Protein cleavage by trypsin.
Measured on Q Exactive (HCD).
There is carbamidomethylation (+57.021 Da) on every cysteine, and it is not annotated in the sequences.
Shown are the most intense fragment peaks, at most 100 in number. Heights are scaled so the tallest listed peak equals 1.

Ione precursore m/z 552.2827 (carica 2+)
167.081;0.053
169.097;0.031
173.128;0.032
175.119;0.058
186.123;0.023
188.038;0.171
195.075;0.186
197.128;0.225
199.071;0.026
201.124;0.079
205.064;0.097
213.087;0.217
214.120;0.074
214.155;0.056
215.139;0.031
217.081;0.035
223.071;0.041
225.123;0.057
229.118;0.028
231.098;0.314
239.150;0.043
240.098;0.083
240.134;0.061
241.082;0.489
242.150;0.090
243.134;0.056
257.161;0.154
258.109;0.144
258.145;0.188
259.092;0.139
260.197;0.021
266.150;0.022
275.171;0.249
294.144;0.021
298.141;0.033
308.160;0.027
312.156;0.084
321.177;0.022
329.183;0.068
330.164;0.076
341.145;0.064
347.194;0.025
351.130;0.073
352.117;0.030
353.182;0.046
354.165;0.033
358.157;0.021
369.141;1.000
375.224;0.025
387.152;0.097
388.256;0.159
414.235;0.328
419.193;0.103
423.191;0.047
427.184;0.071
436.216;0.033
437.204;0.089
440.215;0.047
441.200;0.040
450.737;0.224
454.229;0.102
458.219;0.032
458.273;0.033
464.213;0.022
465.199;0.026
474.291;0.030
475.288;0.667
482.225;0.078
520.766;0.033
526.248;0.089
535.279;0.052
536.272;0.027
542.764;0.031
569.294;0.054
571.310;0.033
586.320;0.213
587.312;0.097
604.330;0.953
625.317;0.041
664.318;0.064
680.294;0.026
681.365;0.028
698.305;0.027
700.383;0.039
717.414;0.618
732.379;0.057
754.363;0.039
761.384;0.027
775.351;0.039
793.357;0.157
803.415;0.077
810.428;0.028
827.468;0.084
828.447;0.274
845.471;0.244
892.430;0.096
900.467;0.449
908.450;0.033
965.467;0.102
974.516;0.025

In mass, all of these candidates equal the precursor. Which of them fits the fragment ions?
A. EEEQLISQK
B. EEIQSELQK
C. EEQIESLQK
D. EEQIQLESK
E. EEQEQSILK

Best fit: C

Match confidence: 0.99
Ions assigned: 173.128 internal-SL-CO | 199.071 internal-ES-H2O | 201.124 internal-SL | 214.155 internal-QI-CO | 215.139 internal-IE-CO | 217.081 internal-ES | 225.123 internal-IE-H2O | 231.098 a_2 | 240.098 internal-EQ-H2O | 241.082 b_2-H2O | 242.150 internal-QI | 243.134 internal-IE | 257.161 y_2-H2O | 258.109 internal-EQ | 258.145 y_2-NH3 | 259.092 b_2 | 275.171 y_2 | 312.156 internal-IES-H2O | 329.183 internal-SLQ | 330.164 internal-IES | 369.141 b_3-H2O | 387.152 b_3 | 388.256 y_3 | 414.235 y_7-H2O^2 | 475.288 y_4 | 482.225 b_4-H2O | 586.320 y_5-H2O | 604.330 y_5 | 698.305 b_6-H2O | 700.383 y_6-NH3 | 717.414 y_6 | 827.468 y_7-H2O | 828.447 y_7-NH3 | 845.471 y_7 | 974.516 y_8